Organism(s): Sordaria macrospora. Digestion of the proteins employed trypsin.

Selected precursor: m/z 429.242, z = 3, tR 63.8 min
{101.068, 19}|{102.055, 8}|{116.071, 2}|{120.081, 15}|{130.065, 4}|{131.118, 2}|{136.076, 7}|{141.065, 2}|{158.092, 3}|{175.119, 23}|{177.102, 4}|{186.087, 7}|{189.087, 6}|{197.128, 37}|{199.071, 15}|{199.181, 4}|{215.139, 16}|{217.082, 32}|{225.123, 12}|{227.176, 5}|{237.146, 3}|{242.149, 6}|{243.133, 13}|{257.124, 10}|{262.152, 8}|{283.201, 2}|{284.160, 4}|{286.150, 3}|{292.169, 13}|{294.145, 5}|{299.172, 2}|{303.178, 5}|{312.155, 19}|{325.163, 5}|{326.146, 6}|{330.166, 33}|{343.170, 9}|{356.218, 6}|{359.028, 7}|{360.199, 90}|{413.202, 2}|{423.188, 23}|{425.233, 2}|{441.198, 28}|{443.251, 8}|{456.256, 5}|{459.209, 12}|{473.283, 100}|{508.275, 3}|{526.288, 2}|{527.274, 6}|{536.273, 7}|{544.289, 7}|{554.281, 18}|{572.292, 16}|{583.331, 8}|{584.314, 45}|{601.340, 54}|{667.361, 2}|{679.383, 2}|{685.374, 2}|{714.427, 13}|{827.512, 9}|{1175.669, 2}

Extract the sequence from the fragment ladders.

Precursor m/z = 429.242, charge = 3+, neutral mass = 1284.704 Da.

y ions read from the C-terminal end; the starting point is water plus a proton (19.018):
y1 175.119: +156.101 = R
y2 303.178: +128.059 = Q
y3 360.199: +57.021 = G
y4 473.283: +113.084 = L/I
y5 601.340: +128.057 = Q
y6 714.427: +113.087 = L/I
y7 827.512: +113.085 = L/I
Spacing between the final y ion and MH+: 458.20 = a gap, left open

The b series is read from the N-terminus and starts from a proton (1.007):
b2 243.133: +242.126 = a gap that could be E + L/I, or K + N
b3 330.166: +87.033 = S
b4 459.209: +129.043 = E
b5 572.292: +113.083 = L/I
b6 685.374: +113.082 = L/I

Together the steps give [242.126 Da]SELLQLGQR, with each open stretch written as its mass. L stands for leucine or isoleucine, which have the same mass.

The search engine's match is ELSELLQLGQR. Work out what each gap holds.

242.126 Da is EL, whose residues add up to 242.127.
Its calculated mass is 1284.704 Da, and the precursor gives 1284.704.

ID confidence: 99%
Ions assigned:
102.055  a1
158.092  y1-NH3
175.119  y1
186.087  GQ internal
189.087  SE-CO internal
199.071  SE-H2O internal
199.181  LL-CO internal
215.139  a2
217.082  SE internal
225.123  b2-H2O
227.176  LL internal
237.146  y4²⁺
242.149  LQ internal
243.133  b2
286.150  y2-NH3
299.172  QLG internal
303.178  y2
312.155  b3-H2O
330.166  b3
343.170  y3-NH3
356.218  ELL internal
360.199  y3
441.198  b4-H2O
443.251  LSEL internal
456.256  y4-NH3
459.209  b4
473.283  y4
554.281  b5-H2O
572.292  b5
584.314  y5-NH3
601.340  y5
667.361  b6-H2O
685.374  b6
714.427  y6
827.512  y7